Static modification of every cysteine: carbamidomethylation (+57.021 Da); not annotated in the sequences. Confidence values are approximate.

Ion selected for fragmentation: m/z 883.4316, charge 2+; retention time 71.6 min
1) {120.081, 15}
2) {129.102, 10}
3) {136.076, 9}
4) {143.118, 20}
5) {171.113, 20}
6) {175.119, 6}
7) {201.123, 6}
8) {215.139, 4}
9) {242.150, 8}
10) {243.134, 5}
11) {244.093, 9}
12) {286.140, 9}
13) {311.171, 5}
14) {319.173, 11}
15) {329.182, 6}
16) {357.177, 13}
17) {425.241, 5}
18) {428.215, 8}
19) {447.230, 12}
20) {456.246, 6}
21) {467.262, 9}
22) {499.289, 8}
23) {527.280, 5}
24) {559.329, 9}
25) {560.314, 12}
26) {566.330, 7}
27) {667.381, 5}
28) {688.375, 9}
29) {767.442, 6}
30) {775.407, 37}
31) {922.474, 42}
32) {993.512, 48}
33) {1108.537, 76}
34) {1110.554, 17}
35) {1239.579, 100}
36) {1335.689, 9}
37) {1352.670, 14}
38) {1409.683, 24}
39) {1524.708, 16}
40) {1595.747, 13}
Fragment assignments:
1239.579,y11
1108.537,y10
993.512,y9
922.474,y8
775.407,y7
1409.683,y13
143.118,a2
171.113,b2
1524.708,y14
120.081,F immonium
1352.670,y12
357.177,b4
1595.747,y15
560.314,y5
447.230,y4
319.173,y3
688.375,y6
286.140,int VAD
244.093,int ADG
242.150,b3
499.289,a6
329.182,a4
175.119,y1
527.280,b6
Best candidate: AVADGLMDAFSQLQSGR, probability 0.99
Calculated monoisotopic mass: 1764.8465 Da

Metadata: The peptides result from digestion with trypsin. Recorded on Orbitrap Exploris 480.